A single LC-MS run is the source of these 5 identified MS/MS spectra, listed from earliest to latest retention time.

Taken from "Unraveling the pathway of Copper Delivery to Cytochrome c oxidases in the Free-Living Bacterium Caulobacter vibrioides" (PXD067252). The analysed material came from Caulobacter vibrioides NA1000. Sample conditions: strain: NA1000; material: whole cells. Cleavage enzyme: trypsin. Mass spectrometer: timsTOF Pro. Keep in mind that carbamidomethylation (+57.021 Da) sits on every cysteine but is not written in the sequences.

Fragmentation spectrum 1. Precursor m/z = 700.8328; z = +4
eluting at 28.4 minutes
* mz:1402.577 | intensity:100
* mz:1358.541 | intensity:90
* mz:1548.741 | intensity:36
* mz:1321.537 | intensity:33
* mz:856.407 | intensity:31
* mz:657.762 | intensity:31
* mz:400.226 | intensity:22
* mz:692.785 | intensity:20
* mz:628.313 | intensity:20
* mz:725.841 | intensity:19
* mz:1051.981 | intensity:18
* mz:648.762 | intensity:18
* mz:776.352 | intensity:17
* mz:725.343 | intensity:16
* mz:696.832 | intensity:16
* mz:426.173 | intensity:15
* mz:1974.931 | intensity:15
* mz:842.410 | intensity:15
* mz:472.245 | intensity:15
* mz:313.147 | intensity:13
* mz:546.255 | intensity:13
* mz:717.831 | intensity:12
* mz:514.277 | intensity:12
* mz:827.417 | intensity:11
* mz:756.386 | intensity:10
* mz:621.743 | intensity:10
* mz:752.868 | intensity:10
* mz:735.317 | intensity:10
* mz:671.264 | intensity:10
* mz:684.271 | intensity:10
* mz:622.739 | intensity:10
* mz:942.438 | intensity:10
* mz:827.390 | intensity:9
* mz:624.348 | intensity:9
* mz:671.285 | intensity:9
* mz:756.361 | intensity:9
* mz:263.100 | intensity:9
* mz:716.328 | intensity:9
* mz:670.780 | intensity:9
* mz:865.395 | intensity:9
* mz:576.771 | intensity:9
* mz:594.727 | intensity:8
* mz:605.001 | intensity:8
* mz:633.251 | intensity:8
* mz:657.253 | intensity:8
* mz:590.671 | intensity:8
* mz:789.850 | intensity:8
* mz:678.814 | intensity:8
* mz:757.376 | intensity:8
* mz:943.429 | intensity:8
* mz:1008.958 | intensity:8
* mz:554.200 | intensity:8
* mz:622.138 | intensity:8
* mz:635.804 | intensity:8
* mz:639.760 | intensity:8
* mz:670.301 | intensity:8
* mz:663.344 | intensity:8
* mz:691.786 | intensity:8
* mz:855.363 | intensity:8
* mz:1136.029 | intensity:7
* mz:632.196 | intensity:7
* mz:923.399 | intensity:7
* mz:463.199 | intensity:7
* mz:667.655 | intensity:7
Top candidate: GSNKLNANYDRDTVYFDAGANNPQR
ID confidence: 90%
Next best: none close
Annotation:
* mz:1402.577 | intensity:100 | ion:unknown
* mz:1358.541 | intensity:90 | ion:unknown
* mz:1548.741 | intensity:36 | ion:b14
* mz:1321.537 | intensity:33 | ion:unknown
* mz:856.407 | intensity:31 | ion:b15++
* mz:657.762 | intensity:31 | ion:unknown
* mz:400.226 | intensity:22 | ion:y3
* mz:692.785 | intensity:20 | ion:unknown
* mz:628.313 | intensity:20 | ion:y5
* mz:725.841 | intensity:19 | ion:b13++ isotope
* mz:1051.981 | intensity:18 | ion:unknown
* mz:648.762 | intensity:18 | ion:unknown
* mz:776.352 | intensity:17 | ion:unknown
* mz:725.343 | intensity:16 | ion:b13++
* mz:696.832 | intensity:16 | ion:unknown
* mz:426.173 | intensity:15 | ion:unknown
* mz:1974.931 | intensity:15 | ion:unknown
* mz:842.410 | intensity:15 | ion:unknown
* mz:472.245 | intensity:15 | ion:unknown
* mz:313.147 | intensity:13 | ion:unknown
* mz:546.255 | intensity:13 | ion:unknown
* mz:717.831 | intensity:12 | ion:y13-H2O++
* mz:514.277 | intensity:12 | ion:y4
* mz:827.417 | intensity:11 | ion:y8
* mz:756.386 | intensity:10 | ion:y7
* mz:621.743 | intensity:10 | ion:unknown
* mz:752.868 | intensity:10 | ion:unknown
* mz:735.317 | intensity:10 | ion:unknown
* mz:671.264 | intensity:10 | ion:unknown
* mz:684.271 | intensity:10 | ion:unknown
* mz:622.739 | intensity:10 | ion:unknown
* mz:942.438 | intensity:10 | ion:y9
* mz:827.390 | intensity:9 | ion:unknown
* mz:624.348 | intensity:9 | ion:unknown
* mz:671.285 | intensity:9 | ion:unknown
* mz:756.361 | intensity:9 | ion:unknown
* mz:263.100 | intensity:9 | ion:unknown
* mz:716.328 | intensity:9 | ion:b13-H2O++
* mz:670.780 | intensity:9 | ion:unknown
* mz:865.395 | intensity:9 | ion:unknown
* mz:576.771 | intensity:9 | ion:unknown
* mz:594.727 | intensity:8 | ion:unknown
* mz:605.001 | intensity:8 | ion:unknown
* mz:633.251 | intensity:8 | ion:unknown
* mz:657.253 | intensity:8 | ion:unknown
* mz:590.671 | intensity:8 | ion:unknown
* mz:789.850 | intensity:8 | ion:unknown
* mz:678.814 | intensity:8 | ion:unknown
* mz:757.376 | intensity:8 | ion:unknown
* mz:943.429 | intensity:8 | ion:unknown
* mz:1008.958 | intensity:8 | ion:unknown
* mz:554.200 | intensity:8 | ion:unknown
* mz:622.138 | intensity:8 | ion:unknown
* mz:635.804 | intensity:8 | ion:unknown
* mz:639.760 | intensity:8 | ion:unknown
* mz:670.301 | intensity:8 | ion:unknown
* mz:663.344 | intensity:8 | ion:unknown
* mz:691.786 | intensity:8 | ion:unknown
* mz:855.363 | intensity:8 | ion:unknown
* mz:1136.029 | intensity:7 | ion:unknown
* mz:632.196 | intensity:7 | ion:unknown
* mz:923.399 | intensity:7 | ion:unknown
* mz:463.199 | intensity:7 | ion:unknown
* mz:667.655 | intensity:7 | ion:unknown

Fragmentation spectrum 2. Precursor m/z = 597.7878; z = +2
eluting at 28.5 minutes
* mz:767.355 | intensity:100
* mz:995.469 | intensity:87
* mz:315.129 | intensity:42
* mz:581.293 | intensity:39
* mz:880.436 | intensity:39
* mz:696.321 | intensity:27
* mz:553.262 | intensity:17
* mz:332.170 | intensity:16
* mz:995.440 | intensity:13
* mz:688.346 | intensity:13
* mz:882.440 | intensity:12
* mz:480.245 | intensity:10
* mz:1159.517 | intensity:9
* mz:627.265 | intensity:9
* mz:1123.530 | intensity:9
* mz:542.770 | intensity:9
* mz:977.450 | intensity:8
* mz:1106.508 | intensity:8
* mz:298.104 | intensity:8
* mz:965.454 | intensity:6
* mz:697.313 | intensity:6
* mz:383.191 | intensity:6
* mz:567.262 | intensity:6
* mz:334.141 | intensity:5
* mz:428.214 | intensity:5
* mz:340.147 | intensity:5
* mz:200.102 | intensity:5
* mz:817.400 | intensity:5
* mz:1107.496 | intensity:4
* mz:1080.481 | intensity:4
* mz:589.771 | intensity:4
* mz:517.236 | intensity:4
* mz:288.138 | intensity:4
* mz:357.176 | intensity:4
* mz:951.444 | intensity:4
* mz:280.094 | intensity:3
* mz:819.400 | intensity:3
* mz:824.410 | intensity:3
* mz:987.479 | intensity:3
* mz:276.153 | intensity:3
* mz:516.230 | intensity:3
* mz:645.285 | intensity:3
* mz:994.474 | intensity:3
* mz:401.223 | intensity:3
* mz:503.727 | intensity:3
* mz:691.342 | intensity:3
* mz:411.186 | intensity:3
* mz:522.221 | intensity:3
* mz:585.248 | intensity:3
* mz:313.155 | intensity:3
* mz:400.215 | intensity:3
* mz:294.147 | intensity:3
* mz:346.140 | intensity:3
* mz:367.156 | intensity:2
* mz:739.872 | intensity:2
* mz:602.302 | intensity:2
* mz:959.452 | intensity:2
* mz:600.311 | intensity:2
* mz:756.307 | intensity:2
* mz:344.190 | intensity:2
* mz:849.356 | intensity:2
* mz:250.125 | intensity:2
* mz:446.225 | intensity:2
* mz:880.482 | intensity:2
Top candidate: AQDLADTFGEK
ID confidence: 99%
Next best: none close
Annotation:
* mz:767.355 | intensity:100 | ion:y7
* mz:995.469 | intensity:87 | ion:y9
* mz:315.129 | intensity:42 | ion:b3
* mz:581.293 | intensity:39 | ion:y5
* mz:880.436 | intensity:39 | ion:y8
* mz:696.321 | intensity:27 | ion:y6
* mz:553.262 | intensity:17 | ion:y10-H2O++
* mz:332.170 | intensity:16 | ion:unknown
* mz:995.440 | intensity:13 | ion:unknown
* mz:688.346 | intensity:13 | ion:unknown
* mz:882.440 | intensity:12 | ion:unknown
* mz:480.245 | intensity:10 | ion:y4
* mz:1159.517 | intensity:9 | ion:unknown
* mz:627.265 | intensity:9 | ion:unknown
* mz:1123.530 | intensity:9 | ion:y10
* mz:542.770 | intensity:9 | ion:unknown
* mz:977.450 | intensity:8 | ion:y9-H2O
* mz:1106.508 | intensity:8 | ion:y10-NH3
* mz:298.104 | intensity:8 | ion:b3-NH3
* mz:965.454 | intensity:6 | ion:unknown
* mz:697.313 | intensity:6 | ion:b7-H2O
* mz:383.191 | intensity:6 | ion:unknown
* mz:567.262 | intensity:6 | ion:unknown
* mz:334.141 | intensity:5 | ion:internal FGE
* mz:428.214 | intensity:5 | ion:b4
* mz:340.147 | intensity:5 | ion:y6-NH3++
* mz:200.102 | intensity:5 | ion:b2
* mz:817.400 | intensity:5 | ion:unknown
* mz:1107.496 | intensity:4 | ion:unknown
* mz:1080.481 | intensity:4 | ion:unknown
* mz:589.771 | intensity:4 | ion:unknown
* mz:517.236 | intensity:4 | ion:unknown
* mz:288.138 | intensity:4 | ion:unknown
* mz:357.176 | intensity:4 | ion:internal QDL
* mz:951.444 | intensity:4 | ion:unknown
* mz:280.094 | intensity:3 | ion:unknown
* mz:819.400 | intensity:3 | ion:unknown
* mz:824.410 | intensity:3 | ion:unknown
* mz:987.479 | intensity:3 | ion:unknown
* mz:276.153 | intensity:3 | ion:y2
* mz:516.230 | intensity:3 | ion:unknown
* mz:645.285 | intensity:3 | ion:unknown
* mz:994.474 | intensity:3 | ion:unknown
* mz:401.223 | intensity:3 | ion:unknown
* mz:503.727 | intensity:3 | ion:unknown
* mz:691.342 | intensity:3 | ion:unknown
* mz:411.186 | intensity:3 | ion:b4-NH3
* mz:522.221 | intensity:3 | ion:unknown
* mz:585.248 | intensity:3 | ion:unknown
* mz:313.155 | intensity:3 | ion:unknown
* mz:400.215 | intensity:3 | ion:a4
* mz:294.147 | intensity:3 | ion:unknown
* mz:346.140 | intensity:3 | ion:unknown
* mz:367.156 | intensity:2 | ion:unknown
* mz:739.872 | intensity:2 | ion:unknown
* mz:602.302 | intensity:2 | ion:unknown
* mz:959.452 | intensity:2 | ion:unknown
* mz:600.311 | intensity:2 | ion:unknown
* mz:756.307 | intensity:2 | ion:unknown
* mz:344.190 | intensity:2 | ion:unknown
* mz:849.356 | intensity:2 | ion:unknown
* mz:250.125 | intensity:2 | ion:unknown
* mz:446.225 | intensity:2 | ion:unknown
* mz:880.482 | intensity:2 | ion:unknown

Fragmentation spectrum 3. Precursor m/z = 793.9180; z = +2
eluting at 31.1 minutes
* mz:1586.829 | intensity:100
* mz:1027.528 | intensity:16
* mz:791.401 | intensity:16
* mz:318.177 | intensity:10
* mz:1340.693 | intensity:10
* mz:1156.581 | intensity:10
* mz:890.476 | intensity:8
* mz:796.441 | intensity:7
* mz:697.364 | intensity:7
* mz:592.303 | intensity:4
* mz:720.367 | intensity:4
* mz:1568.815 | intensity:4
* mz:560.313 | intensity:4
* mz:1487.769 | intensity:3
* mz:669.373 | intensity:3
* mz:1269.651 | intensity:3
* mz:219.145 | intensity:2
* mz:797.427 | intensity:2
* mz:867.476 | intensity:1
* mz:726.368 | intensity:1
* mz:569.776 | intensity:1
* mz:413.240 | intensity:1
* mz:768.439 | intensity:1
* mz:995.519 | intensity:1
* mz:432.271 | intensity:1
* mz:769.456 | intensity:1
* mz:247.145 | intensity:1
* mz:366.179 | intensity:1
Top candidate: VFALEHVAQTTASGR
ID confidence: 99%
Next best: none close
Annotation:
* mz:1586.829 | intensity:100 | ion:p
* mz:1027.528 | intensity:16 | ion:y10
* mz:791.401 | intensity:16 | ion:y8
* mz:318.177 | intensity:10 | ion:b3
* mz:1340.693 | intensity:10 | ion:y13
* mz:1156.581 | intensity:10 | ion:y11
* mz:890.476 | intensity:8 | ion:y9
* mz:796.441 | intensity:7 | ion:b7
* mz:697.364 | intensity:7 | ion:b6
* mz:592.303 | intensity:4 | ion:y6
* mz:720.367 | intensity:4 | ion:y7
* mz:1568.815 | intensity:4 | ion:unknown
* mz:560.313 | intensity:4 | ion:b5
* mz:1487.769 | intensity:3 | ion:y14
* mz:669.373 | intensity:3 | ion:a6
* mz:1269.651 | intensity:3 | ion:y12
* mz:219.145 | intensity:2 | ion:unknown
* mz:797.427 | intensity:2 | ion:unknown
* mz:867.476 | intensity:1 | ion:b8
* mz:726.368 | intensity:1 | ion:unknown
* mz:569.776 | intensity:1 | ion:y11-H2O++
* mz:413.240 | intensity:1 | ion:unknown
* mz:768.439 | intensity:1 | ion:a7
* mz:995.519 | intensity:1 | ion:b9
* mz:432.271 | intensity:1 | ion:unknown
* mz:769.456 | intensity:1 | ion:unknown
* mz:247.145 | intensity:1 | ion:b2
* mz:366.179 | intensity:1 | ion:internal EHV

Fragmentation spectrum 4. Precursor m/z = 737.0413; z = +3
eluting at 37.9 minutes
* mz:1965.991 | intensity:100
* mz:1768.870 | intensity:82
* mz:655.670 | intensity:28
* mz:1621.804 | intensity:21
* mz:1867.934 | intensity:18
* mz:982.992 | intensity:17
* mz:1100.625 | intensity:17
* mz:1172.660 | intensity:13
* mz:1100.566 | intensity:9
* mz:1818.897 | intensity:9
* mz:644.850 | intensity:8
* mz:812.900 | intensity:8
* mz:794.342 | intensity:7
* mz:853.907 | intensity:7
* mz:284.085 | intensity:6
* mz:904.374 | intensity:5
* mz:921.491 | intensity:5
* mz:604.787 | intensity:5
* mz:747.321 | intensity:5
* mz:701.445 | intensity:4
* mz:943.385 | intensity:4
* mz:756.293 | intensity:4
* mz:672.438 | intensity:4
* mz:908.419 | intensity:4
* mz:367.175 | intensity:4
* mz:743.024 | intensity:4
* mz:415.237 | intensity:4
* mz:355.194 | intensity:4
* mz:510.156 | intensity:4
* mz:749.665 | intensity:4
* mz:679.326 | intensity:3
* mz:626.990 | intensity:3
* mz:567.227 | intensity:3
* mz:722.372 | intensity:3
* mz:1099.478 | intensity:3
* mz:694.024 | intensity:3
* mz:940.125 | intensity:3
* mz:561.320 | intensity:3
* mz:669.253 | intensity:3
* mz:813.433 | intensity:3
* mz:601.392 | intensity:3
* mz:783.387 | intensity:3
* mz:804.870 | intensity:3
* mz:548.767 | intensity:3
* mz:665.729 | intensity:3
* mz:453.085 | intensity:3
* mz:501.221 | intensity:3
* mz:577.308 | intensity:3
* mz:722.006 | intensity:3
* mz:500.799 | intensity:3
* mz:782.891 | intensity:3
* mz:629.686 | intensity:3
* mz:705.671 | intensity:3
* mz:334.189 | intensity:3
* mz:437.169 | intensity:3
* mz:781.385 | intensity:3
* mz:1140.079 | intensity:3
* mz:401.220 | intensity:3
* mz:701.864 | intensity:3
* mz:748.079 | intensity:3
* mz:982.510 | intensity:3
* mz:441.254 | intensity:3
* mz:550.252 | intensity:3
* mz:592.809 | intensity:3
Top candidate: MLPVFGYDDAPHGHAEVILK
ID confidence: 90%
Next best: none close
Annotation:
* mz:1965.991 | intensity:100 | ion:unknown
* mz:1768.870 | intensity:82 | ion:y16
* mz:655.670 | intensity:28 | ion:y18+++
* mz:1621.804 | intensity:21 | ion:y15
* mz:1867.934 | intensity:18 | ion:y17
* mz:982.992 | intensity:17 | ion:y18++
* mz:1100.625 | intensity:17 | ion:y10
* mz:1172.660 | intensity:13 | ion:unknown
* mz:1100.566 | intensity:9 | ion:unknown
* mz:1818.897 | intensity:9 | ion:unknown
* mz:644.850 | intensity:8 | ion:unknown
* mz:812.900 | intensity:8 | ion:unknown
* mz:794.342 | intensity:7 | ion:unknown
* mz:853.907 | intensity:7 | ion:unknown
* mz:284.085 | intensity:6 | ion:unknown
* mz:904.374 | intensity:5 | ion:unknown
* mz:921.491 | intensity:5 | ion:unknown
* mz:604.787 | intensity:5 | ion:unknown
* mz:747.321 | intensity:5 | ion:unknown
* mz:701.445 | intensity:4 | ion:unknown
* mz:943.385 | intensity:4 | ion:unknown
* mz:756.293 | intensity:4 | ion:unknown
* mz:672.438 | intensity:4 | ion:y6
* mz:908.419 | intensity:4 | ion:unknown
* mz:367.175 | intensity:4 | ion:unknown
* mz:743.024 | intensity:4 | ion:unknown
* mz:415.237 | intensity:4 | ion:unknown
* mz:355.194 | intensity:4 | ion:unknown
* mz:510.156 | intensity:4 | ion:unknown
* mz:749.665 | intensity:4 | ion:unknown
* mz:679.326 | intensity:3 | ion:unknown
* mz:626.990 | intensity:3 | ion:unknown
* mz:567.227 | intensity:3 | ion:unknown
* mz:722.372 | intensity:3 | ion:unknown
* mz:1099.478 | intensity:3 | ion:unknown
* mz:694.024 | intensity:3 | ion:unknown
* mz:940.125 | intensity:3 | ion:unknown
* mz:561.320 | intensity:3 | ion:unknown
* mz:669.253 | intensity:3 | ion:unknown
* mz:813.433 | intensity:3 | ion:unknown
* mz:601.392 | intensity:3 | ion:y5
* mz:783.387 | intensity:3 | ion:y14++ isotope
* mz:804.870 | intensity:3 | ion:b15++
* mz:548.767 | intensity:3 | ion:unknown
* mz:665.729 | intensity:3 | ion:unknown
* mz:453.085 | intensity:3 | ion:unknown
* mz:501.221 | intensity:3 | ion:unknown
* mz:577.308 | intensity:3 | ion:unknown
* mz:722.006 | intensity:3 | ion:unknown
* mz:500.799 | intensity:3 | ion:unknown
* mz:782.891 | intensity:3 | ion:y14++
* mz:629.686 | intensity:3 | ion:unknown
* mz:705.671 | intensity:3 | ion:unknown
* mz:334.189 | intensity:3 | ion:unknown
* mz:437.169 | intensity:3 | ion:unknown
* mz:781.385 | intensity:3 | ion:unknown
* mz:1140.079 | intensity:3 | ion:unknown
* mz:401.220 | intensity:3 | ion:internal PVFG
* mz:701.864 | intensity:3 | ion:unknown
* mz:748.079 | intensity:3 | ion:unknown
* mz:982.510 | intensity:3 | ion:unknown
* mz:441.254 | intensity:3 | ion:b4
* mz:550.252 | intensity:3 | ion:unknown
* mz:592.809 | intensity:3 | ion:unknown

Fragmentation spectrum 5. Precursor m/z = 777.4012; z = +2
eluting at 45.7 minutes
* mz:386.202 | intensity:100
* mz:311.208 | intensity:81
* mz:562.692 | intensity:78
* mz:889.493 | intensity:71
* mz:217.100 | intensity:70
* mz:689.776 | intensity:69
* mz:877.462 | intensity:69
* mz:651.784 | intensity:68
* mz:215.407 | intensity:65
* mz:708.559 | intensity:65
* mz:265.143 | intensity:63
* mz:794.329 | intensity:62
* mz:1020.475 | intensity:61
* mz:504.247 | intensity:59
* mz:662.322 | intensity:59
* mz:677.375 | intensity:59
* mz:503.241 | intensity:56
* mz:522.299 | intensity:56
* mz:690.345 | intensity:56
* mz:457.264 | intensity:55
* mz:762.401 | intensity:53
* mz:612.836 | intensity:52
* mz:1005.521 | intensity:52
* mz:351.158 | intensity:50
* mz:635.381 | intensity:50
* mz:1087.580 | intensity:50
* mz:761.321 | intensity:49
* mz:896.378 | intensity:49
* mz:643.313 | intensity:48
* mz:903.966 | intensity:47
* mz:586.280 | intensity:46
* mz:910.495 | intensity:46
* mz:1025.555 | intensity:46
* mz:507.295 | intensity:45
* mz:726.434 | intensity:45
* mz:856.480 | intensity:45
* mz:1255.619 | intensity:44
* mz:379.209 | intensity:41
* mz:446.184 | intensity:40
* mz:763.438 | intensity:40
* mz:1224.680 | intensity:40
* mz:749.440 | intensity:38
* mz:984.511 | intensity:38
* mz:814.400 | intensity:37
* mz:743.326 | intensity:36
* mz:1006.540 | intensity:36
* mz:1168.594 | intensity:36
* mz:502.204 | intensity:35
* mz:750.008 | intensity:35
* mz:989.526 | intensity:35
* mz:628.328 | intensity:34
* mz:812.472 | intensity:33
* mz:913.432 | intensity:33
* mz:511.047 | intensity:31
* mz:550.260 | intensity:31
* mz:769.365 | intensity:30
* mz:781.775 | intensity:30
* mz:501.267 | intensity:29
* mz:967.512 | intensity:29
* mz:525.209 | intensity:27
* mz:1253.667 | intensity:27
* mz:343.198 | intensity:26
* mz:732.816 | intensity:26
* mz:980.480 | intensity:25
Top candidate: NTAVYQVLDFLDR
ID confidence: 90%
Next best: none close
Annotation:
* mz:386.202 | intensity:100 | ion:b4
* mz:311.208 | intensity:81 | ion:unknown
* mz:562.692 | intensity:78 | ion:unknown
* mz:889.493 | intensity:71 | ion:b8
* mz:217.100 | intensity:70 | ion:unknown
* mz:689.776 | intensity:69 | ion:unknown
* mz:877.462 | intensity:69 | ion:y7
* mz:651.784 | intensity:68 | ion:unknown
* mz:215.407 | intensity:65 | ion:unknown
* mz:708.559 | intensity:65 | ion:unknown
* mz:265.143 | intensity:63 | ion:unknown
* mz:794.329 | intensity:62 | ion:unknown
* mz:1020.475 | intensity:61 | ion:unknown
* mz:504.247 | intensity:59 | ion:unknown
* mz:662.322 | intensity:59 | ion:unknown
* mz:677.375 | intensity:59 | ion:unknown
* mz:503.241 | intensity:56 | ion:unknown
* mz:522.299 | intensity:56 | ion:unknown
* mz:690.345 | intensity:56 | ion:unknown
* mz:457.264 | intensity:55 | ion:unknown
* mz:762.401 | intensity:53 | ion:unknown
* mz:612.836 | intensity:52 | ion:unknown
* mz:1005.521 | intensity:52 | ion:y8
* mz:351.158 | intensity:50 | ion:unknown
* mz:635.381 | intensity:50 | ion:unknown
* mz:1087.580 | intensity:50 | ion:unknown
* mz:761.321 | intensity:49 | ion:unknown
* mz:896.378 | intensity:49 | ion:unknown
* mz:643.313 | intensity:48 | ion:unknown
* mz:903.966 | intensity:47 | ion:unknown
* mz:586.280 | intensity:46 | ion:unknown
* mz:910.495 | intensity:46 | ion:unknown
* mz:1025.555 | intensity:46 | ion:unknown
* mz:507.295 | intensity:45 | ion:unknown
* mz:726.434 | intensity:45 | ion:unknown
* mz:856.480 | intensity:45 | ion:unknown
* mz:1255.619 | intensity:44 | ion:unknown
* mz:379.209 | intensity:41 | ion:unknown
* mz:446.184 | intensity:40 | ion:unknown
* mz:763.438 | intensity:40 | ion:unknown
* mz:1224.680 | intensity:40 | ion:unknown
* mz:749.440 | intensity:38 | ion:unknown
* mz:984.511 | intensity:38 | ion:unknown
* mz:814.400 | intensity:37 | ion:unknown
* mz:743.326 | intensity:36 | ion:unknown
* mz:1006.540 | intensity:36 | ion:unknown
* mz:1168.594 | intensity:36 | ion:y9
* mz:502.204 | intensity:35 | ion:unknown
* mz:750.008 | intensity:35 | ion:unknown
* mz:989.526 | intensity:35 | ion:unknown
* mz:628.328 | intensity:34 | ion:unknown
* mz:812.472 | intensity:33 | ion:unknown
* mz:913.432 | intensity:33 | ion:unknown
* mz:511.047 | intensity:31 | ion:unknown
* mz:550.260 | intensity:31 | ion:unknown
* mz:769.365 | intensity:30 | ion:unknown
* mz:781.775 | intensity:30 | ion:unknown
* mz:501.267 | intensity:29 | ion:unknown
* mz:967.512 | intensity:29 | ion:unknown
* mz:525.209 | intensity:27 | ion:unknown
* mz:1253.667 | intensity:27 | ion:unknown
* mz:343.198 | intensity:26 | ion:unknown
* mz:732.816 | intensity:26 | ion:unknown
* mz:980.480 | intensity:25 | ion:unknown